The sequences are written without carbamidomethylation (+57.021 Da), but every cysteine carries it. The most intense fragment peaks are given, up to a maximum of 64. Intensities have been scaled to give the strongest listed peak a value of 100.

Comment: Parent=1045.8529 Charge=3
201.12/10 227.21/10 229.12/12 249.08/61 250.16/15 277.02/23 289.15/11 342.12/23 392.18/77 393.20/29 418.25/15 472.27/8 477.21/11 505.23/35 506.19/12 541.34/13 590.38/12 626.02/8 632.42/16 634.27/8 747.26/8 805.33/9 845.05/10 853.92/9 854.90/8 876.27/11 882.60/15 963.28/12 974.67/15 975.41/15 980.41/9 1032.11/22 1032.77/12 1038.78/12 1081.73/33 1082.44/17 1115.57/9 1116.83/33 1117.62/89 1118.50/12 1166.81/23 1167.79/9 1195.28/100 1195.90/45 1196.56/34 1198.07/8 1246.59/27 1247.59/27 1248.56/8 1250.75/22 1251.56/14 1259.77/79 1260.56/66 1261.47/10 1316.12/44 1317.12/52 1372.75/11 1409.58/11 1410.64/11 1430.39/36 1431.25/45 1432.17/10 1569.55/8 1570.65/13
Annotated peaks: 201.12 y2-NH3, 249.08 a2, 277.02 b2, 289.15 y3, 392.18 b3, 393.20 b3 M+1, 418.25 y4, 477.21 a4, 505.23 b4, 506.19 b4 M+1, 590.38 a5, 632.42 y6, 747.26 b6, 845.05 y15-H2O++, 853.92 y15++, 882.60 y16++, 963.28 y9, 974.67 y18++ or b9, 1032.11 y19++, 1081.73 y20++, 1116.83 y21++, 1166.81 y22++, 1195.28 y23++, 1246.59 y12, 1250.75 y24-H2O++, 1259.77 y24++ or b12, 1316.12 y25++, 1372.75 b13 or y26++, 1409.58 y13, 1410.64 y13 M+1, 1430.39 y27++, 1569.55 y14
Call: YIDLLEGVAVN(deam)ALGHCYPSVMEATIEAAK
Confidence: 0.65

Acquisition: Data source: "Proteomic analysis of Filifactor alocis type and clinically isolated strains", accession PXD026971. The sample under study is from Filifactor alocis. Sample details: material: cells; medium: fastidious anaerobe agar; time: 3 days; extract: tryptic digest (PreOmics iST). Digestion enzyme: trypsin. The mass spectrometer used was Orbitrap Fusion, with HCD as the fragmentation method. The fragment scans are low resolution (about ±0.5 m/z).